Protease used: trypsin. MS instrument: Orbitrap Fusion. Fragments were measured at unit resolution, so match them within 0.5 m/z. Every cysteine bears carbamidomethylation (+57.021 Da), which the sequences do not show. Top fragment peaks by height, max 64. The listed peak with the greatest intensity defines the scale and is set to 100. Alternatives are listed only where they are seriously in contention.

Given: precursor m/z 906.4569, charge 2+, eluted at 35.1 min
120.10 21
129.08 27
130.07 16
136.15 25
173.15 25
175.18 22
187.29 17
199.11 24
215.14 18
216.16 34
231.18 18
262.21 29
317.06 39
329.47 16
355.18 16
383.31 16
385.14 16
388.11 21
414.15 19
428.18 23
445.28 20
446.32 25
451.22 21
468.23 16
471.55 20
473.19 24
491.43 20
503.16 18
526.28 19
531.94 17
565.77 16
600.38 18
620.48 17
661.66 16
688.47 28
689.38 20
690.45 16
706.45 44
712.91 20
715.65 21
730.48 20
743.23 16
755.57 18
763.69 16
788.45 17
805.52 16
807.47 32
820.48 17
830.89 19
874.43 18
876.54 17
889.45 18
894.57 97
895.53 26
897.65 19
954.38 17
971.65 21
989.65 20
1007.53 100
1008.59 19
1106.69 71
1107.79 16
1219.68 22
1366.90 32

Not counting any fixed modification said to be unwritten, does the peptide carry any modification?
No reportable modification.

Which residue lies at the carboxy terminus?
Lysine (K).

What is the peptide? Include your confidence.
* TNTEFLVLSTTNTQDK, probability 0.99

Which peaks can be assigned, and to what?
120.10: immonium F, 199.11: b2-NH3, 216.16: b2, 262.21: y2, 317.06: b3, 428.18: b4-H2O, 446.32: b4, 491.43: y4, 688.47: b6-H2O or y6-H2O, 706.45: y6 or b6, 788.45: b7-NH3, 805.52: b7, 807.47: y7, 876.54: y8-H2O, 894.57: y8, 895.53: y8 isotope, 897.65: parent-H2O++, 1007.53: y9, 1008.59: y9 isotope, 1106.69: y10, 1107.79: y10 isotope, 1219.68: y11, 1366.90: y12